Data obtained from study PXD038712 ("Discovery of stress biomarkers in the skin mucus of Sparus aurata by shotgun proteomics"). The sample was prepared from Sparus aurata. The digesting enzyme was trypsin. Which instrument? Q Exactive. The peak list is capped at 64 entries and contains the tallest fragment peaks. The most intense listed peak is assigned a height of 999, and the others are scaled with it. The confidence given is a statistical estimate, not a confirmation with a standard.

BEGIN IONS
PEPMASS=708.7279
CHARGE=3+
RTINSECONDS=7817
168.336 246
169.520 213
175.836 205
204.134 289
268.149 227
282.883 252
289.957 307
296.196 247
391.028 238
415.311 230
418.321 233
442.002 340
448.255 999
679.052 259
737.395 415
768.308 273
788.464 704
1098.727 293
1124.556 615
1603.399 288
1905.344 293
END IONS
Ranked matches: {"KLPNDINEAEVIGLGLPFGK": "possible, 60%"}
Peak labels: 448.255 = y4, 788.464 = y8, 1124.556 = b10, 204.134 = y2